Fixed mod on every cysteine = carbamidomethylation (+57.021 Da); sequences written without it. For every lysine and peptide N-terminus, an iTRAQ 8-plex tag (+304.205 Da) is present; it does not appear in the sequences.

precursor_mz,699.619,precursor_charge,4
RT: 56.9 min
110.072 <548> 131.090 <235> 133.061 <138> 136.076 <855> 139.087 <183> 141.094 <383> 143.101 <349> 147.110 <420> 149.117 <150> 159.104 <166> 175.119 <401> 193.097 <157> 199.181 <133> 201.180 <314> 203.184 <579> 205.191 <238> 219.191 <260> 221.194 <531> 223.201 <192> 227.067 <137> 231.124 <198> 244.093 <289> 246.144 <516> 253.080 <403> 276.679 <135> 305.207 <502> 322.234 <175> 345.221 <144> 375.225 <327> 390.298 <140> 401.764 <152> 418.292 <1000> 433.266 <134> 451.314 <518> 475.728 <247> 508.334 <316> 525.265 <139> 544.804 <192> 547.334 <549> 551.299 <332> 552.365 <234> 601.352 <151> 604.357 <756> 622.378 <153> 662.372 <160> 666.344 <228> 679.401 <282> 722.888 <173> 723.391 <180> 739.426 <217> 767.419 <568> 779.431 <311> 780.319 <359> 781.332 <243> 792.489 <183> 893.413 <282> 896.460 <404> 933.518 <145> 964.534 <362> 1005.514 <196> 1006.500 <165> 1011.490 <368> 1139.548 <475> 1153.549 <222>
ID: IEGYEDQVLITEHGDLGNGK 0.99
Modifications: only the fixed ones; Elemental formula: C108[13C]14H195N31[15N]2O41; Explained intensity: 49%; Order taken from the database: T11-E12, G14-D15
Labelled peaks:
110.072 <548>(imm(H)) 131.090 <235>(n/a) 133.061 <138>(n/a) 136.076 <855>(imm(Y)) 139.087 <183>(n/a) 141.094 <383>(n/a) 143.101 <349>(n/a) 147.110 <420>(n/a) 149.117 <150>(n/a) 159.104 <166>(n/a) 175.119 <401>(n/a) 193.097 <157>(n/a) 199.181 <133>(n/a) 201.180 <314>(n/a) 203.184 <579>(n/a) 205.191 <238>(n/a) 219.191 <260>(n/a) 221.194 <531>(n/a) 223.201 <192>(n/a) 227.067 <137>(n/a) 231.124 <198>(n/a) 244.093 <289>(int DQ) 246.144 <516>(n/a) 253.080 <403>(n/a) 276.679 <135>(n/a) 305.207 <502>(n/a) 322.234 <175>(n/a) 345.221 <144>(n/a) 375.225 <327>(n/a) 390.298 <140>(a1) 401.764 <152>(n/a) 418.292 <1000>(b1) 433.266 <134>(n/a) 451.314 <518>(y1) 475.728 <247>(n/a) 508.334 <316>(y2) 525.265 <139>(n/a) 544.804 <192>(n/a) 547.334 <549>(b2) 551.299 <332>(y8^2) 552.365 <234>(n/a) 601.352 <151>(n/a) 604.357 <756>(b3) 622.378 <153>(y3) 662.372 <160>(y4-17) 666.344 <228>(y10^2) 679.401 <282>(y4) 722.888 <173>(y11^2) 723.391 <180>(y11^2 iso1) 739.426 <217>(a4) 767.419 <568>(b4) 779.431 <311>(y12^2) 780.319 <359>(n/a) 781.332 <243>(n/a) 792.489 <183>(y5) 893.413 <282>(n/a) 896.460 <404>(b5) 933.518 <145>(n/a) 964.534 <362>(y7) 1005.514 <196>(n/a) 1006.500 <165>(y16-17^2) 1011.490 <368>(b6) 1139.548 <475>(b7) 1153.549 <222>(n/a)

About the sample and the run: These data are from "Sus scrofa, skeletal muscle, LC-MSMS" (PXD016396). Sample from Sus scrofa domesticus. Recorded for this sample: run type: fraction series; strain: Duroc x Landrace x Large White crossbred; material: longissimus dorsi skeletal muscle; multiplexed diets: control (1.31% lysine), lysine deficiency (0.83% lysine), lysine rescue, pooled reference; fraction: 8. The enzyme used for digestion was trypsin. The spectra come from Orbitrap Fusion, and fragmentation was by HCD.